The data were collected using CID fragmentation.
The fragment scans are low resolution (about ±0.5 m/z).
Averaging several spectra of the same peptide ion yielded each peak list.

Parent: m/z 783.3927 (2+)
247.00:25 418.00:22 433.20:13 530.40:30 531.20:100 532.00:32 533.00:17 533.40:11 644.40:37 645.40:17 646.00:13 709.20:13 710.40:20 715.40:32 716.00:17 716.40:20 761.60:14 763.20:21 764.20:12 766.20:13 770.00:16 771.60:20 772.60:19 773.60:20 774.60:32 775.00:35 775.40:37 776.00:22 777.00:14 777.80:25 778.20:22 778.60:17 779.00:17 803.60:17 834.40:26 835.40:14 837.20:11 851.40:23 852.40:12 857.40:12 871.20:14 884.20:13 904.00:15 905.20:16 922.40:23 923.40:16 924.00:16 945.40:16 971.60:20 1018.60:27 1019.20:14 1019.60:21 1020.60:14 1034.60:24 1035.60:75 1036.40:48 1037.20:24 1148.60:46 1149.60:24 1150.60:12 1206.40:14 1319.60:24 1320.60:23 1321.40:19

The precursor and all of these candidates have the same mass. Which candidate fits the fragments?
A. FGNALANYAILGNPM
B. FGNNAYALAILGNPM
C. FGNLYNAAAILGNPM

Answer: C, FGNLYNAAAILGNPM.

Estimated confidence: high
What each peak is:
y2 +PM 247.00
y5 +LGN 531.20
y6 +I 644.40
y7 +A 715.40
y9 +AA 857.40
y10 +N 971.60
b6 709.20
b8 +AA 851.40
b9 +A 922.40
b10 +I 1035.60
b11 +L 1148.60
b13 +GN 1319.60
b8-NH3 834.40
prec-H2O^2+ 774.60
y6 iso1 645.40
b8-NH3 iso1 835.40
b8 iso1 852.40
b9 iso1 923.40
b10 iso1 1036.40
b11 iso1 1149.60
b13 iso1 1320.60